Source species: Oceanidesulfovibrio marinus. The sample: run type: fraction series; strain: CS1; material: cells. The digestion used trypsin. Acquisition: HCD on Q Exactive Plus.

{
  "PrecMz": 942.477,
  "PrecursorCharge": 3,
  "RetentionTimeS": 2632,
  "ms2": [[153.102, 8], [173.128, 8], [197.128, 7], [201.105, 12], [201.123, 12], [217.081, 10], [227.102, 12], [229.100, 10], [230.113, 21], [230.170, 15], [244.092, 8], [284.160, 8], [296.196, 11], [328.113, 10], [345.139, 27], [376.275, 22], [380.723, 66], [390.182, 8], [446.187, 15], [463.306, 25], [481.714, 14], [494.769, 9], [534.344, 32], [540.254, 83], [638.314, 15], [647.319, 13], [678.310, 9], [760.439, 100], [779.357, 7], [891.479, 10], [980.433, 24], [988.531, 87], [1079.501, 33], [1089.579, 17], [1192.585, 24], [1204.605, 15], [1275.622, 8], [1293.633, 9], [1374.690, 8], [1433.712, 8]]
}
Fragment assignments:
376.28	y_1 +K(tmt)
463.31	y_2 +S
534.34	y_3 +A
760.44	y_5 +PE
380.72	y_5++
891.48	y_6 +M
988.53	y_7 +P
494.77	y_7++
1089.58	y_8 +T
1204.61	y_9 +D
1433.71	y_11 +TQ
678.31	b_3 +(tmt)-DWM(ox)
779.36	b_4 +T
980.43	b_6 +SN
1079.50	b_7 +V
1192.59	b_8 +I
1293.63	b_9 +T
1275.62	b_9-H2O
1374.69	b_10-H2O
173.13	int TV-CO
201.11	int PM-CO
201.12	int TV
217.08	int DT
227.10	int PE
229.10	int PM
230.11	int TQ
244.09	int QD
345.14	int TQD
446.19	int TQDT
230.17	whole tag
Top candidate: (tmt)-DWM(ox)TSNVITVTQDTPMPEASK(tmt)
Chance of being right: 99%
Alternatives: -
Modifications: a TMT 6/10/11-plex tag on the N-terminus, oxidation on M3 and a TMT 6/10/11-plex tag on K21
Explained intensity: 79%
Cleavages seen: 15 of 20
From protein: CBS domain-containing protein (DQK91_10005, A0A6P1ZHV5)
Position in protein: 5-25
Species: Oceanidesulfovibrio marinus
Neutral mass: 2824.409 Da